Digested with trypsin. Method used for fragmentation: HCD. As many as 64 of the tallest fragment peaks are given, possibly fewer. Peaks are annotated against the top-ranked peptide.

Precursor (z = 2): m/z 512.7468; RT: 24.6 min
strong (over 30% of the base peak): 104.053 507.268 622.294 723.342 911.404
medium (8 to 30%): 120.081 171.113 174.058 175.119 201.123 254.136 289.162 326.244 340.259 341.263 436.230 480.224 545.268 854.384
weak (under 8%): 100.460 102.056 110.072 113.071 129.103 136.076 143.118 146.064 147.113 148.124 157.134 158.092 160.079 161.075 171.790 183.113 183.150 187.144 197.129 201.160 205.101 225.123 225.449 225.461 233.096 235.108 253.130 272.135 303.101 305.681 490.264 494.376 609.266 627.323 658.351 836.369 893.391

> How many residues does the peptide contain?
Its length is 10 residues.

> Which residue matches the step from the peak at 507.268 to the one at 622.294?
The two peaks differ by 115.026; this matches aspartate (D), residue mass 115.027.

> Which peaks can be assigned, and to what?
175.119  y1 +R
289.162  y3 +GG
436.230  y4 +F
507.268  y5 +A
254.136  y5(2+)
622.294  y6 +D
723.342  y7 +T
854.384  y8 +M
911.404  y9 +G
171.113  b2 +LG
158.092  y1-NH3
272.135  y3-NH3
836.369  y8-H2O
893.391  y9-H2O
143.118  a2
205.101  internal-MT-CO
233.096  internal-MT
104.053  immonium M
120.081  immonium F

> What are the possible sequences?
LGMTDAFGGR
Confidence: very high

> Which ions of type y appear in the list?
y1, y3, y4, y5, y6, y7, y8 and y9.

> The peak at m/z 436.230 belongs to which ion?
Ion: y4. m/z: 436.230. Corresponds to the last 4 residues (FGGR), charge 1+.